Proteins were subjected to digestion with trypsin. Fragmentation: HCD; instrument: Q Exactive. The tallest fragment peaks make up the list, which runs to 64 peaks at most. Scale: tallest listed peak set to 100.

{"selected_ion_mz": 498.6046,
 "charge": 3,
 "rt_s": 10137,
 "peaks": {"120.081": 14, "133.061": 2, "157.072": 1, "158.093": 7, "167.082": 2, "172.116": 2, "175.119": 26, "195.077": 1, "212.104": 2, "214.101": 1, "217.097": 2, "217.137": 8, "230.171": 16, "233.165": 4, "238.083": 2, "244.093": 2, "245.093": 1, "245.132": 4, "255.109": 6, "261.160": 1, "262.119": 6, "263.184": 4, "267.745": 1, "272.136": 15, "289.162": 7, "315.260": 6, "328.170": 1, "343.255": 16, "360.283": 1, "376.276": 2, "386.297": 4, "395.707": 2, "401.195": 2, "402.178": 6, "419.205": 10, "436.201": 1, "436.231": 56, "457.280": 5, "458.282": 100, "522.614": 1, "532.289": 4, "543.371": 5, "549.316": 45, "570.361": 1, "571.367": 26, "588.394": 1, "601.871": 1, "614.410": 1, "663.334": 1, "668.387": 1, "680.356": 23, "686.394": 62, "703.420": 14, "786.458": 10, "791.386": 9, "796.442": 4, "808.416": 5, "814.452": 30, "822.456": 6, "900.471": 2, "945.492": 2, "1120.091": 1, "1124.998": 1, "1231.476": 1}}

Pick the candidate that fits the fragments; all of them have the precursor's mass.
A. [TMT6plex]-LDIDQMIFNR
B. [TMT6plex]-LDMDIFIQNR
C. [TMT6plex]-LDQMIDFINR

A; [TMT6plex]-LDIDQMIFNR. Compare the matched b and y ions: 12 for A, 4 for B and 6 for C.

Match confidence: near certain
Peak annotations: 120.081 = imm(F); 158.093 = y(1)-NH3; 175.119 = y(1); 217.137 = int(MI-CO); 230.171 = whole tag; 233.165 = int(IF-CO); 244.093 = int(DQ); 245.132 = int(MI); 261.160 = int(IF); 262.119 = int(FN); 272.136 = y(2)-NH3; 289.162 = y(2); 315.260 = a(1); 343.255 = b(1); 419.205 = y(3)-NH3; 436.231 = y(3); 458.282 = b(2); 532.289 = y(4)-NH3; 543.371 = a(3); 549.316 = y(4); 571.367 = b(3); 663.334 = y(5)-NH3; 668.387 = b(4)-H2O; 680.356 = y(5); 686.394 = b(4); 786.458 = a(5); 791.386 = y(6)-NH3; 796.442 = b(5)-H2O; 808.416 = y(6); 814.452 = b(5); 945.492 = b(6)